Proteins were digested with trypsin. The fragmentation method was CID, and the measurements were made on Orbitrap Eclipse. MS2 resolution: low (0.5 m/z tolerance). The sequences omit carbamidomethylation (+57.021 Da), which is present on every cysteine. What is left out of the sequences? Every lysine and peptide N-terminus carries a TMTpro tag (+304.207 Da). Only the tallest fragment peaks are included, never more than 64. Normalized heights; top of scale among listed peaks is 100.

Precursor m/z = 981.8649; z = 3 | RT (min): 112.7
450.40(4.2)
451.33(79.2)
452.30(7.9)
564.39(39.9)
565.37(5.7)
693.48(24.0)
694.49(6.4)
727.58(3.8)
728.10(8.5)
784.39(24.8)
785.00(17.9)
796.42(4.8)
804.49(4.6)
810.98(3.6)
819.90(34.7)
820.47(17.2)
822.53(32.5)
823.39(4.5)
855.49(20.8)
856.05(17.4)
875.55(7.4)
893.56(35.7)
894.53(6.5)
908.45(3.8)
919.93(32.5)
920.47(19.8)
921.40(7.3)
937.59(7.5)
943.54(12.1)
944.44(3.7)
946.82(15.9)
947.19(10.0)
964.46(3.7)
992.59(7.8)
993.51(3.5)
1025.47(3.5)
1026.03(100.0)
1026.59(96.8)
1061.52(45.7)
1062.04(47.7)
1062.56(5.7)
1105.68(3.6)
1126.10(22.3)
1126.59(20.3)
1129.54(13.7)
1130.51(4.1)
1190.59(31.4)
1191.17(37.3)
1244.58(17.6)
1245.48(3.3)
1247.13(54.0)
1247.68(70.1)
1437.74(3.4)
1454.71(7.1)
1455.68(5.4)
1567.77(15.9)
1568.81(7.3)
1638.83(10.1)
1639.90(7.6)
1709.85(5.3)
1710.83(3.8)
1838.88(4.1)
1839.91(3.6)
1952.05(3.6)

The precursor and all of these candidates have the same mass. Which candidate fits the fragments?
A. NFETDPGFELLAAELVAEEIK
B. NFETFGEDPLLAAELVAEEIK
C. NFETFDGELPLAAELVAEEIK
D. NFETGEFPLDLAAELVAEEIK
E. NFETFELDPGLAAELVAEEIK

Selected: B, NFETFGEDPLLAAELVAEEIK. Matched ions (b and y): 14 for A, 18 for B, 16 for C, 16 for D and 15 for E.

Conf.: very strong
Ion assignments:
451.33 → y1
452.30 → y1 isotope
564.39 → y2
565.37 → y2 isotope
693.48 → y3
694.49 → y3 isotope
728.10 → b10(2+)
784.39 → b11(2+)
796.42 → b4
804.49 → y4-H2O
810.98 → b12-H2O(2+)
819.90 → b12(2+)
822.53 → y4
823.39 → y4 isotope
855.49 → b13(2+)
875.55 → y5-H2O
893.56 → y5
894.53 → y5 isotope
919.93 → b14(2+)
943.54 → b5
944.44 → b5 isotope
992.59 → y6
993.51 → y6 isotope
1026.03 → b16(2+)
1062.04 → b17(2+)
1105.68 → y7
1126.10 → b18(2+)
1129.54 → b7
1130.51 → b7 isotope
1190.59 → b19(2+)
1244.58 → b8
1245.48 → b8 isotope
1247.13 → b20(2+)
1437.74 → b10-NH3
1454.71 → b10
1455.68 → b10 isotope
1567.77 → b11
1568.81 → b11 isotope
1638.83 → b12
1639.90 → b12 isotope
1709.85 → b13
1710.83 → b13 isotope
1838.88 → b14
1839.91 → b14 isotope
1952.05 → b15